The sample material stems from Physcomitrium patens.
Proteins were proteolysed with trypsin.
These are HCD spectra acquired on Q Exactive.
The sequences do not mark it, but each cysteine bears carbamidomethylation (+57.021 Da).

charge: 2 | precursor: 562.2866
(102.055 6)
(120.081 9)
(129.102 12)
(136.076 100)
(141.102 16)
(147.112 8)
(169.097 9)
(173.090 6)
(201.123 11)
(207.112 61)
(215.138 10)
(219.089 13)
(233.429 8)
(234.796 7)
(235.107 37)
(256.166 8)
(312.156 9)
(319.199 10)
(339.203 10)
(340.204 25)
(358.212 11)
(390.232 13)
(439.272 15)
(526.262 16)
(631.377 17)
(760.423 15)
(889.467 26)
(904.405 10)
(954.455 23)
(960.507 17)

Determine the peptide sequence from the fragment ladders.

The precursor is at m/z 562.2866, its charge is 2+, and its neutral mass is 1122.559 Da.

y series, C-terminal residue first, counted from water plus a proton (19.018):
y1 147.112: +128.094 = K
y3 319.199: +172.087 = perhaps A + T (order unknown)
y4 390.232: +71.033 = A
y6 631.377: +241.145 = perhaps L/I + Q (order unknown)
y7 760.423: +129.046 = E
y8 889.467: +129.044 = E
y9 960.507: +71.040 = A
How far from the last y ion to MH+? 163.06 = Y

Reading, N- to C-terminus: YAEE[241.145]A[172.087]K (unresolved stretches are given as masses).

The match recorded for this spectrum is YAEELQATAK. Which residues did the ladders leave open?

- LQ: calculated 241.143, observed 241.145
- TA: calculated 172.085, observed 172.087
The peptide's calculated mass is 1122.556 Da.

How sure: 99%
Identified fragments:
| m/z | ion |
|---|---|
| 136.076 | immonium Y |
| 207.112 | a2 |
| 235.107 | b2 |
| 889.467 | y8 |
| 631.377 | y6 |
| 960.507 | y9 |
| 760.423 | y7 |
| 390.232 | y4 |
| 129.102 | y1-H2O |
| 201.123 | y2-NH3 |
| 319.199 | y3 |
| 147.112 | y1 |
| 173.090 | int. AT |
| 102.055 | immonium E |